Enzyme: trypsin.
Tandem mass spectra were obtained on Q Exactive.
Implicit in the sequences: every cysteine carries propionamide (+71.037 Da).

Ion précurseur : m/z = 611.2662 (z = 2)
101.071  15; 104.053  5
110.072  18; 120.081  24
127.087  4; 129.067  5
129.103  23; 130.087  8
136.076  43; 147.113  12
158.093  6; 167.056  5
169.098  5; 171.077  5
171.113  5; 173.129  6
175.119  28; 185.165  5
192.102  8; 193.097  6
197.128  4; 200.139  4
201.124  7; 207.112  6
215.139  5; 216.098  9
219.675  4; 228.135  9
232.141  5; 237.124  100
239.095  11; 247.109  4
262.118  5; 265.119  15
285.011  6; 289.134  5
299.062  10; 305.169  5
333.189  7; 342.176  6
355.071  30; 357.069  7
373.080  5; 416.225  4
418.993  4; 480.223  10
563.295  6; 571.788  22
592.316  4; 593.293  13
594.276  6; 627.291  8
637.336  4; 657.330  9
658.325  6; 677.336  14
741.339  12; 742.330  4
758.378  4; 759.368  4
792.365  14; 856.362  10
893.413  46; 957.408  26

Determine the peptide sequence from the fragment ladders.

The precursor, m/z 611.2662 with charge state 2+, has neutral mass 1220.518 Da.

y ions read from the C-terminal end; the starting point is water plus a proton (19.018):
y1 175.119: +156.101 = R
y2 232.141: +57.022 = G
y3 333.189: +101.048 = T
y4 480.223: +147.034 = M(+15.99)
y5 627.291: +147.068 = F
y6 741.339: +114.048 = N
y7 856.362: +115.023 = D
y8 957.408: +101.046 = T
Taking the last y ion from MH+ leaves 264.12 = perhaps T + Y (order unknown)

Putting the steps together: {264.12}TDNFM(+15.99)TGR. This is not a full sequence.

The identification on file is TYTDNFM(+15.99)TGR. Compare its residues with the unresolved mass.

264.12 Da is TY, whose residues add up to 264.111.
Its calculated mass is 1220.513 Da, and the precursor gives 1220.518.

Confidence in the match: secure
Fragment matches: 104.053 immonium M | 120.081 immonium F | 136.076 immonium Y | 158.093 y1-NH3 | 175.119 y1 | 232.141 y2 | 237.124 a2 | 247.109 b2-H2O | 262.118 NF internal | 265.119 b2 | 333.189 y3 | 416.225 y4-CH4SO | 480.223 y4 | 563.295 y5-CH4SO | 627.291 y5 | 677.336 y6-CH4SO | 741.339 y6 | 792.365 y7-CH4SO | 856.362 y7 | 893.413 y8-CH4SO | 957.408 y8